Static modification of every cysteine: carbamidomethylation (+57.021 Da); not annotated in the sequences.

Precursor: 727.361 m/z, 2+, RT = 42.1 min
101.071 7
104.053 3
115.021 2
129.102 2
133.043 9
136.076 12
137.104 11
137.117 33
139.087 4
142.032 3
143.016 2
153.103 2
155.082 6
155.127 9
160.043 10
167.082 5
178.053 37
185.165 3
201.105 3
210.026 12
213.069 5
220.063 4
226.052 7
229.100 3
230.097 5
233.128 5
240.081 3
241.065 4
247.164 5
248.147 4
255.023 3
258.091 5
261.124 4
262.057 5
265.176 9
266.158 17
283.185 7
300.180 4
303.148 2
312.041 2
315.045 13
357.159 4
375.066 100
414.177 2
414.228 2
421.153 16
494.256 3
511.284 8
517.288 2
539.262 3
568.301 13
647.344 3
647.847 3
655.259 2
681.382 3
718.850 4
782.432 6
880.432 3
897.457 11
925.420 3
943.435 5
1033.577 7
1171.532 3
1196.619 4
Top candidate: CPYK[Label:13C(6)15N(2)]DTLGPMQK[Label:13C(6)15N(2)] 0.99
Chemical formula: C50[13C]12H100N12[15N]4O19S2
Theoretical neutral mass: 1452.7076 Da
Cleavages seen: 11 of 11
Protein's organism: Homo sapiens
Residues whose order the peaks leave open: none
Assigned peaks:
101.071 7 Q immonium
104.053 3 M immonium
115.021 2 none
129.102 2 none
133.043 9 a1
136.076 12 Y immonium
137.104 11 none
137.117 33 y1-H2O
139.087 4 none
142.032 3 none
143.016 2 none
153.103 2 none
155.082 6 none
155.127 9 y1
160.043 10 none
167.082 5 none
178.053 37 none
185.165 3 none
201.105 3 none
210.026 12 none
213.069 5 none
220.063 4 none
226.052 7 none
229.100 3 none
230.097 5 a2
233.128 5 none
240.081 3 b2-H2O
241.065 4 none
247.164 5 none
248.147 4 none
255.023 3 none
258.091 5 b2
261.124 4 none
262.057 5 none
265.176 9 y2-H2O
266.158 17 y2-NH3
283.185 7 y2
300.180 4 none
303.148 2 none
312.041 2 none
315.045 13 none
357.159 4 int PMQ
375.066 100 none
414.177 2 int GPMQ
414.228 2 y3
421.153 16 b3
494.256 3 y4-NH3
511.284 8 y4
517.288 2 y9^2
539.262 3 none
568.301 13 y5
647.344 3 y11^2
647.847 3 y11^2 iso1
655.259 2 b5-NH3
681.382 3 y6
718.850 4 prec-NH3^2
782.432 6 y7
880.432 3 y8-NH3
897.457 11 y8
925.420 3 b8-H2O
943.435 5 b8
1033.577 7 y9
1171.532 3 b10
1196.619 4 y10

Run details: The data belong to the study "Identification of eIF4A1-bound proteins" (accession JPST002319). The sample analysed here came from Homo sapiens. The sample: strain: HEK293; material: cells; extract: streptavidin pulldown; silac mix: light naive cells vs heavy SBP-tagged eIF4A1-expressing cells. The proteins were cleaved with trypsin. What were the spectra measured on? Q Exactive.